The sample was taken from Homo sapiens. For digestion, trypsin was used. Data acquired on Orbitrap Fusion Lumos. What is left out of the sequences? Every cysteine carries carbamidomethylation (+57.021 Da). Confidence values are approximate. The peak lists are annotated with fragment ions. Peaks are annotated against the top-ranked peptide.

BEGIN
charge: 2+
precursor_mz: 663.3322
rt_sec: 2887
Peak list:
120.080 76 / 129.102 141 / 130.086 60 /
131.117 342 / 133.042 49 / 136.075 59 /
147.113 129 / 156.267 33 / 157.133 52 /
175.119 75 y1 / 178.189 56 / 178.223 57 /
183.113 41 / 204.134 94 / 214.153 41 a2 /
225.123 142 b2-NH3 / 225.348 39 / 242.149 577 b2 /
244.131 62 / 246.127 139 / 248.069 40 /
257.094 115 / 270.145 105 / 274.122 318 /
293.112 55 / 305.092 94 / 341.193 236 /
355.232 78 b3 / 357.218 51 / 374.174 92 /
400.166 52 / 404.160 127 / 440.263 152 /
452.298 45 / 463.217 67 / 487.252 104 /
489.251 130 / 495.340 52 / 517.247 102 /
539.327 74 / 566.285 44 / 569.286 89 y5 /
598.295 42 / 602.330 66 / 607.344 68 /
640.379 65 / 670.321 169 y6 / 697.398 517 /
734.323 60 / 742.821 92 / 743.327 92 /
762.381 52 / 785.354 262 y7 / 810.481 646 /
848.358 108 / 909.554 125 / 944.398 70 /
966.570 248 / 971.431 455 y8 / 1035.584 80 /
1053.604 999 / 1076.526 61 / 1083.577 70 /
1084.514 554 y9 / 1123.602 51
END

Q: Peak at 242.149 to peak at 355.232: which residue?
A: Gap of 113.083 observed, consistent with residue mass 113.084 for leucine or isoleucine (L/I).

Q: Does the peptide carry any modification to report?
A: No reportable modification.

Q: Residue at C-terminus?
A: Arginine [R].

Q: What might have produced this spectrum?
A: LQLWDTAGHER (0.99)
Looks chimeric with: LCSGVLGTVVHGK (2+), giving 147.11 y1 | 204.13 y2 | 274.12 b2 | 341.19 y3 | 440.26 y4 | 517.25 b5 | 539.33 y5 | 640.38 y6 | 697.40 y7 | 810.48 y8 | 909.55 y9 | 966.57 y10 | 1053.60 y11